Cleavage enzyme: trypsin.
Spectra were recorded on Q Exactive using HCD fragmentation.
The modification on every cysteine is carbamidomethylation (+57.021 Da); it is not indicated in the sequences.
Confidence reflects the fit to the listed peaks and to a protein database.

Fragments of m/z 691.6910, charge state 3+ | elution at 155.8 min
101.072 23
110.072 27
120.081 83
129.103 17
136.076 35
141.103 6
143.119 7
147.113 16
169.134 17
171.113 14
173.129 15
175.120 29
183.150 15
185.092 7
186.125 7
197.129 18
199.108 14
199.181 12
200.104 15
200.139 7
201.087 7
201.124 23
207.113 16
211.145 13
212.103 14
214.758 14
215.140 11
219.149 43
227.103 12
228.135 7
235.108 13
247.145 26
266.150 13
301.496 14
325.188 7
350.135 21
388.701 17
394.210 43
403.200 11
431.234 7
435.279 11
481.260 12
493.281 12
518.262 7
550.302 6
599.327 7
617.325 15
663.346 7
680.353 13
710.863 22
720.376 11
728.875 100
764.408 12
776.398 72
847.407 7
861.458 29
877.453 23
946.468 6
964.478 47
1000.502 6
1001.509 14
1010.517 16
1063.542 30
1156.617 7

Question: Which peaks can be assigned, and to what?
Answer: imm Q = 101.072, imm F = 120.081, PV-CO internal = 169.134, TP-CO internal = 171.113, y1 = 175.120, SP internal = 185.092, PV internal = 197.129, TP internal = 199.108, AQ internal = 200.104, QV-CO internal = 200.139, FS-CO internal = 207.113, a2 = 219.149, PE internal = 227.103, QV internal = 228.135, FS internal = 235.108, b2 = 247.145, PPA internal = 266.150, y6(2+) = 388.701, PPAQ internal = 394.210, b4-H2O = 403.200, y3 = 435.279, PPAQV internal = 493.281, b5 = 518.262, y4 = 550.302, b6-H2O = 599.327, b6 = 617.325, y12(2+) = 680.353, y13-NH3(2+) = 720.376, y13(2+) = 728.875, y6 = 776.398, y16-H2O(2+) = 861.458, y7 = 877.453, y8-H2O = 946.468, y8 = 964.478, b10 = 1010.517, y9 = 1063.542

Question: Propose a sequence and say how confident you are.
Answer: VFSSPVPPAQVSTPEDFIR
Confidence: 99%

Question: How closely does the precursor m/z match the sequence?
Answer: The calculated m/z is 691.6932, so the error is -3.2 ppm.

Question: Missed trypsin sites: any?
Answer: Count: 0.